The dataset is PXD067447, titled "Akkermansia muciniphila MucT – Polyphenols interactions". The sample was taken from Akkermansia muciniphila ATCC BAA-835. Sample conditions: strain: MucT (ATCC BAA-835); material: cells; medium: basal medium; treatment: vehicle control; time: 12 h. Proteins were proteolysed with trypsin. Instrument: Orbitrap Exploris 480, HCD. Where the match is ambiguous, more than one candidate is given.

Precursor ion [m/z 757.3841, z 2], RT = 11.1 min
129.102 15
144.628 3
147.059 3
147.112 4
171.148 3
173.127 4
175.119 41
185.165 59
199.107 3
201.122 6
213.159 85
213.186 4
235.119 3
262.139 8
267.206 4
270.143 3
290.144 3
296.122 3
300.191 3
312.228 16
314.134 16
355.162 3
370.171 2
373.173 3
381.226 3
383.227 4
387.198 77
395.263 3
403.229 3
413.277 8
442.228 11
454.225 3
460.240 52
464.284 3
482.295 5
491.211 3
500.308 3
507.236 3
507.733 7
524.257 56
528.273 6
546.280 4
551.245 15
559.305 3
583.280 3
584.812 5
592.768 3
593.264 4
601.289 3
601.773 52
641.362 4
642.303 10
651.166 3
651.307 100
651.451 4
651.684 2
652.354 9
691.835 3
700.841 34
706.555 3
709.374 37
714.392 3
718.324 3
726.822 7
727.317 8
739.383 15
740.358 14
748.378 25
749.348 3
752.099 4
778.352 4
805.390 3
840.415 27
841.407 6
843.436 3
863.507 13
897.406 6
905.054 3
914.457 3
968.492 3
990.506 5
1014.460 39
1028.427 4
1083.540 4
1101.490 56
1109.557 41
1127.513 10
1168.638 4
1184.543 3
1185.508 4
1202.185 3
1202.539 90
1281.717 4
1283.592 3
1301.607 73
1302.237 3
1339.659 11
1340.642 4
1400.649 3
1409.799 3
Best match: IVVTSC(+71.04)MGKHPDR
Posterior probability: 0.90
Calculated monoisotopic mass: 1512.7541 Da
Explained intensity: 76%
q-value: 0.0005
Protein: Large ribosomal subunit protein uL5 (rplE, B2UQM3)
Residues: 36-48
Precursor neutral mass: 1512.754 Da
Peak identities: 175.119 y1, 290.144 y2, 387.198 y3, 524.257 y4, 652.354 y5, 709.374 y6, 840.415 y7, 1014.460 y8, 507.733 y8^2, 1101.490 y9, 551.245 y9^2, 1202.539 y10, 601.773 y10^2, 1301.607 y11, 651.307 y11^2, 700.841 y12^2, 213.159 b2, 312.228 b3, 413.277 b4, 500.308 b5, 805.390 b7, 990.506 b9, 1339.659 b12, 370.171 y3-NH3, 1185.508 y10-NH3, 592.768 y10-H2O^2, 593.264 y10-NH3^2, 1283.592 y11-H2O, 642.303 y11-H2O^2, 691.835 y12-H2O^2, 395.263 b4-H2O, 482.295 b5-H2O, 1109.557 b10-H2O, 185.165 a2, 748.378 parent-H2O^2, 173.127 internal-VT-CO, 201.122 internal-VT, 235.119 internal-HP, 300.191 internal-VVT, 454.225 internal-MGKH, 491.211 internal-C(+71.04)MGK